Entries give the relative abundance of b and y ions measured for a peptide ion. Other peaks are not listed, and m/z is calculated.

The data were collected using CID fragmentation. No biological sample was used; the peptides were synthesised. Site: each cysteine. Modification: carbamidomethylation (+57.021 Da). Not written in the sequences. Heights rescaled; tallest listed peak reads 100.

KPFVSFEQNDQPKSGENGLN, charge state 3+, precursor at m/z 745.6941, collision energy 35
226.155 ... 2 [b2]
246.145 ... 1 [y2]
280.166 ... 1 [b5^2]
303.166 ... 1 [y3]
373.223 ... 2 [b3]
417.209 ... 1 [y4]
418.221 ... 1 [b7^2]
458.230 ... 3 [y9^2]
472.292 ... 2 [b4]
482.250 ... 1 [b8^2]
522.259 ... 1 [y10^2]
539.272 ... 3 [b9^2]
546.252 ... 1 [y5]
559.324 ... 2 [b5]
579.773 ... 1 [y11^2]
596.785 ... 7 [b10^2]
603.273 ... 1 [y6]
636.794 ... 2 [y12^2]
660.815 ... 29 [b11^2]
690.305 ... 6 [y7]
706.392 ... 2 [b6]
709.341 ... 4 [b12^2]
765.345 ... 1 [y14^2]
773.388 ... 6 [b13^2]
816.904 ... 4 [b14^2]
818.400 ... 1 [y8]
835.435 ... 4 [b7]
838.879 ... 1 [y15^2]
845.415 ... 3 [b15^2]
882.395 ... 4 [y16^2]
909.936 ... 17 [b16^2]
915.453 ... 7 [y9]
931.929 ... 6 [y17^2]
963.493 ... 3 [b8]
966.958 ... 18 [b17^2]
995.469 ... 100 [b18^2]
1005.464 ... 3 [y18^2]
1043.512 ... 9 [y10]
1052.011 ... 64 [b19^2]
1053.990 ... 9 [y19^2]
1077.536 ... 2 [b9]
1158.539 ... 1 [y11]
1192.563 ... 3 [b10]
1272.582 ... 1 [y12]
1320.622 ... 4 [b11]
1529.683 ... 1 [y14]
1632.802 ... 1 [b14]

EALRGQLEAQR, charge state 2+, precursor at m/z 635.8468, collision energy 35
201.087 ... 3 [b2]
303.178 ... 5 [y2]
308.674 ... 1 [y5^2]
314.171 ... 3 [b3]
328.180 ... 1 [b6^2]
374.215 ... 57 [y3]
401.214 ... 1 [y7^2]
449.243 ... 4 [b8^2]
470.272 ... 23 [b4]
479.265 ... 5 [y8^2]
503.257 ... 13 [y4]
527.294 ... 9 [b5]
535.807 ... 5 [y9^2]
548.791 ... 1 [b10^2]
571.325 ... 100 [y10^2]
616.341 ... 14 [y5]
655.352 ... 5 [b6]
744.400 ... 6 [y6]
768.436 ... 16 [b7]
801.421 ... 61 [y7]
897.479 ... 70 [b8]
957.522 ... 1 [y8]
968.516 ... 16 [b9]
1070.607 ... 1 [y9]
1096.575 ... 30 [b10]

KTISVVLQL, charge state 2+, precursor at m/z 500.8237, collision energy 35
230.150 ... 1 [b2]
260.160 ... 30 [y2]
314.705 ... 2 [b6^2]
343.234 ... 11 [b3]
371.247 ... 29 [b7^2]
373.245 ... 46 [y3]
430.266 ... 5 [b4]
435.276 ... 77 [b8^2]
472.313 ... 76 [y4]
529.334 ... 100 [b5]
571.381 ... 4 [y5]
628.403 ... 89 [b6]
658.413 ... 11 [y6]
741.487 ... 66 [b7]
771.497 ... 3 [y7]
869.545 ... 57 [b8]

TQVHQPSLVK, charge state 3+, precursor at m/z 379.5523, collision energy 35
147.113 ... 1 [y1]
180.136 ... 1 [y3^2]
223.652 ... 1 [y4^2]
230.114 ... 13 [b2]
233.624 ... 1 [b4^2]
246.181 ... 1 [y2]
272.179 ... 4 [y5^2]
297.653 ... 9 [b5^2]
329.182 ... 1 [b3]
336.208 ... 1 [y6^2]
346.180 ... 2 [b6^2]
359.265 ... 3 [y3]
389.696 ... 1 [b7^2]
404.737 ... 8 [y7^2]
446.238 ... 5 [b8^2]
446.297 ... 5 [y4]
454.272 ... 100 [y8^2]
466.241 ... 4 [b4]
495.772 ... 1 [b9^2]
518.301 ... 5 [y9^2]
543.350 ... 13 [y5]
594.299 ... 1 [b5]
671.409 ... 4 [y6]
778.384 ... 1 [b7]
808.468 ... 1 [y7]
891.468 ... 1 [b8]
907.536 ... 1 [y8]

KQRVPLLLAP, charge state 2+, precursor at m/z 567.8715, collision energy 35
187.108 ... 1 [y2]
257.161 ... 1 [b2]
300.192 ... 1 [y3]
305.195 ... 1 [b5^2]
361.737 ... 1 [b6^2]
413.262 ... 1 [b3]
413.276 ... 1 [y4]
418.279 ... 3 [b7^2]
439.795 ... 1 [y8^2]
474.821 ... 11 [b8^2]
510.340 ... 100 [b9^2]
512.330 ... 2 [b4]
526.360 ... 1 [y5]
609.383 ... 1 [b5]
623.413 ... 1 [y6]
722.467 ... 1 [b6]
722.481 ... 1 [y7]
835.551 ... 2 [b7]
878.582 ... 1 [y8]
948.635 ... 4 [b8]
1006.641 ... 1 [y9]
1019.672 ... 3 [b9]

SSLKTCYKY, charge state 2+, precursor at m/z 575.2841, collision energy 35
175.071 ... 3 [b2]
182.081 ... 9 [y1]
259.153 ... 1 [b5^2]
288.155 ... 2 [b3]
310.176 ... 17 [y2]
317.139 ... 1 [y4^2]
339.168 ... 2 [b6^2]
367.663 ... 1 [y5^2]
416.250 ... 6 [b4]
420.700 ... 1 [b7^2]
431.710 ... 11 [y6^2]
473.239 ... 8 [y3]
484.747 ... 33 [b8^2]
488.252 ... 30 [y7^2]
517.298 ... 10 [b5]
531.768 ... 18 [y8^2]
633.270 ... 13 [y4]
677.329 ... 19 [b6]
734.318 ... 66 [y5]
840.392 ... 100 [b7]
862.413 ... 31 [y6]
968.487 ... 22 [b8]
975.497 ... 11 [y7]
1062.529 ... 1 [y8]

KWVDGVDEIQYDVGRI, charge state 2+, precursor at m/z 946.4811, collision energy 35
288.203 ... 1 [y2]
315.182 ... 2 [b2]
345.224 ... 4 [y3]
414.250 ... 7 [b3]
444.293 ... 33 [y4]
465.222 ... 1 [b8^2]
482.267 ... 4 [y8^2]
529.277 ... 42 [b4]
559.320 ... 12 [y5]
586.298 ... 6 [b5]
604.301 ... 4 [y10^2]
667.325 ... 6 [b11^2]
682.346 ... 4 [y12^2]
685.367 ... 16 [b6]
722.383 ... 30 [y6]
774.372 ... 6 [b13^2]
789.394 ... 9 [y14^2]
800.394 ... 31 [b7]
850.442 ... 36 [y7]
880.934 ... 39 [b15^2]
882.434 ... 39 [y15^2]
929.436 ... 32 [b8]
963.526 ... 18 [y8]
1042.520 ... 11 [b9]
1092.568 ... 40 [y9]
1170.579 ... 8 [b10]
1207.595 ... 27 [y10]
1306.664 ... 7 [y11]
1333.642 ... 7 [b11]
1363.685 ... 100 [y12]
1448.669 ... 27 [b12]
1478.712 ... 50 [y13]
1547.738 ... 7 [b13]
1577.781 ... 26 [y14]
1604.759 ... 1 [b14]
1763.860 ... 5 [y15]

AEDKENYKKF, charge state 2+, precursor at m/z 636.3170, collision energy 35
201.087 ... 1 [b2]
294.181 ... 18 [y2]
316.114 ... 2 [b3]
422.276 ... 3 [y3]
425.682 ... 1 [b7^2]
444.209 ... 4 [b4]
478.764 ... 27 [y7^2]
489.730 ... 2 [b8^2]
536.277 ... 60 [y8^2]
553.777 ... 100 [b9^2]
573.251 ... 8 [b5]
585.340 ... 5 [y4]
600.798 ... 7 [y9^2]
687.294 ... 4 [b6]
699.382 ... 7 [y5]
828.425 ... 11 [y6]
850.358 ... 21 [b7]
956.520 ... 5 [y7]
978.453 ... 44 [b8]
1071.547 ... 5 [y8]
1106.548 ... 1 [b9]

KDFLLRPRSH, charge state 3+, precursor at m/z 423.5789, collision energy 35
156.077 ... 2 [y1]
196.102 ... 1 [b3^2]
200.109 ... 1 [y3^2]
243.109 ... 1 [y2]
244.129 ... 1 [b2]
248.635 ... 1 [y4^2]
309.186 ... 1 [b5^2]
326.686 ... 1 [y5^2]
383.228 ... 2 [y6^2]
387.237 ... 2 [b6^2]
391.198 ... 1 [b3]
399.210 ... 1 [y3]
435.763 ... 1 [b7^2]
439.770 ... 4 [y7^2]
496.263 ... 4 [y4]
504.282 ... 1 [b4]
513.304 ... 32 [y8^2]
513.814 ... 24 [b8^2]
557.330 ... 1 [b9^2]
570.817 ... 100 [y9^2]
617.366 ... 1 [b5]
652.364 ... 1 [y5]
773.467 ... 1 [b6]
870.520 ... 1 [b7]